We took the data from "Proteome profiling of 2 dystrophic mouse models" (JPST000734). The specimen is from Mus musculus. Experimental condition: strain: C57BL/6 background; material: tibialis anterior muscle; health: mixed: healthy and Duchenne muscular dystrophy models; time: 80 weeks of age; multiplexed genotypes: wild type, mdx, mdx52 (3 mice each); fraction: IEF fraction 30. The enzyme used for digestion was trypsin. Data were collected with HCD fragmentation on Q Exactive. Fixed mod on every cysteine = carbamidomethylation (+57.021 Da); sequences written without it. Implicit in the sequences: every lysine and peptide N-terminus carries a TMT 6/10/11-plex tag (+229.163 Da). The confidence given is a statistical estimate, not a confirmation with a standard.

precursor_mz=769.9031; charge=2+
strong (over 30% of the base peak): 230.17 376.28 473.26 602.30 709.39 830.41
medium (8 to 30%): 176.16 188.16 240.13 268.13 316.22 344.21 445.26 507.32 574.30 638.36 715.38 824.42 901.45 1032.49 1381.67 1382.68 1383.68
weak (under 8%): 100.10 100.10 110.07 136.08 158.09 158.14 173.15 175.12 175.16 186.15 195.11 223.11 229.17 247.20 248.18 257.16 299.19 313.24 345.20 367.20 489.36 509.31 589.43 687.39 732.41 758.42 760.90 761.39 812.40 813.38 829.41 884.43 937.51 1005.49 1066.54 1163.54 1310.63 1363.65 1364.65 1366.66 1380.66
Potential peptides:
- NEELDAMMK: 99%
Mods: only the fixed ones; Calculated monoisotopic mass: 1537.7886 Da; Precursor error: +2.0 ppm; Explained intensity: 76%; Bond coverage: 8 of 8; Neutral mass: 1537.792 Da; Order not fixed by the main ion series: none
Labelled peaks:
| m/z | ion |
|---|---|
| 230.17 | cleaved tag |
| 830.41 | b5 |
| 376.28 | y1 |
| 709.39 | y4 |
| 602.30 | b3 |
| 473.26 | b2 |
| 344.21 | b1 |
| 507.32 | y2 |
| 901.45 | b6 |
| 445.26 | a2 |
| 1032.49 | b7 |
| 574.30 | a3 |
| 638.36 | y3 |
| 824.42 | y5 |
| 715.38 | b4 |
| 316.22 | a1 |
| 761.39 | precursor-NH3^2 |
| 937.51 | y6 |
| 687.39 | a4 |
| 813.38 | b5-NH3 |
| 1066.54 | y7 |
| 1163.54 | b8 |
| 884.43 | b6-NH3 |
| 760.90 | precursor-H2O^2 |
| 812.40 | b5-H2O |